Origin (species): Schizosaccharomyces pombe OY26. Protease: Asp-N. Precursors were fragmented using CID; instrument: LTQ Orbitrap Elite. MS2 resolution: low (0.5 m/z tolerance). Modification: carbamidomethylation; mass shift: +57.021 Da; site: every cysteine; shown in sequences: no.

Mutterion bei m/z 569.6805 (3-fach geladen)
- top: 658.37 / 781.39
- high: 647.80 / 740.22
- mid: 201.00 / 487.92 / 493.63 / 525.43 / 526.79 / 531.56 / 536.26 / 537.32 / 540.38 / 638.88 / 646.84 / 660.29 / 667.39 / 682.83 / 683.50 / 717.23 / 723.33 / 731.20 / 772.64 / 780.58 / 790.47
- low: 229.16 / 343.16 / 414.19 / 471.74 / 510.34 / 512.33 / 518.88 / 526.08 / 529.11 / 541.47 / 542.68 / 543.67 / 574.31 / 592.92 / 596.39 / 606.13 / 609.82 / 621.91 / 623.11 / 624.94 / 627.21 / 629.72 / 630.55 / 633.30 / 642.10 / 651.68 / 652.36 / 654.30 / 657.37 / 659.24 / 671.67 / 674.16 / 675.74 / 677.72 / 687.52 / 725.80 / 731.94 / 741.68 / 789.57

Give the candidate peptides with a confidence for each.
#1 DLNAPKIQRPSVIKK (0.99)

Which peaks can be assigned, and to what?
ion	m/z
b2	229.16
b3	343.16
y14³⁺	531.56
y5	574.31
y11-NH3²⁺ or y11-H2O²⁺	638.88
y11²⁺	647.80
y12²⁺	682.83
b13²⁺	717.23
y13-H2O²⁺	731.20
y13²⁺	740.22
b14²⁺	781.39

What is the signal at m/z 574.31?
The peak at m/z 574.31 belongs to y5, i.e. the last 5 residues (SVIKK), charge 1+.

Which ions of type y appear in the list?
y5, y11, y12, y13 and y14.